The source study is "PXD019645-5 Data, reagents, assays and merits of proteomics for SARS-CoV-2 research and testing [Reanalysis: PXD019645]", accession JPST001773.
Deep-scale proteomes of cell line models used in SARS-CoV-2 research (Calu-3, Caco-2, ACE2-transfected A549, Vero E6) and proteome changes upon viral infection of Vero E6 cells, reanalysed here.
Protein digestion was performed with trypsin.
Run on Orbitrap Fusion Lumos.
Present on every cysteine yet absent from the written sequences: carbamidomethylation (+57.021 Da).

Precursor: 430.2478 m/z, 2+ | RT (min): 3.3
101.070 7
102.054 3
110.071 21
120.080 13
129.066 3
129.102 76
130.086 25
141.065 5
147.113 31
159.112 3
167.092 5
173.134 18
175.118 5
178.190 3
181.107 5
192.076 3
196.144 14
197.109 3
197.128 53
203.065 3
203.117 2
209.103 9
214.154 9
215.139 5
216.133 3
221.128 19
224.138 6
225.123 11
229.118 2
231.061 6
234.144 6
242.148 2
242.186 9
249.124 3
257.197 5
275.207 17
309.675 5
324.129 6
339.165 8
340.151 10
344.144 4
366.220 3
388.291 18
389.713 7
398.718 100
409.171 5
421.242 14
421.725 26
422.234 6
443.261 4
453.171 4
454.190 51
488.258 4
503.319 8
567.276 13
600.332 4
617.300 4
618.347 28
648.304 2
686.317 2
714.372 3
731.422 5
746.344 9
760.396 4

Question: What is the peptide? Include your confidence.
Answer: QIDDLKK - 99%

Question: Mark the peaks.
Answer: 129.10: y1-H2O+, 454.19: b4-H2O+, 147.11: y1+, 618.35: y5+, 130.09: y1-NH3+, 388.29: y3+, 275.21: y2+, 421.24: precursor-H2O++, 567.28: b5-H2O+, 225.12: b2-NH3+, 340.15: b3-NH3+, 214.15: a2+, 503.32: y4+, 339.17: b3-H2O+, 101.07: a1+, 224.14: b2-H2O+, 257.20: y2-H2O+, 309.68: y5++, 731.42: y6+, 600.33: y5-H2O+, 344.14: int. IDD, 366.22: y6++, 242.15: b2+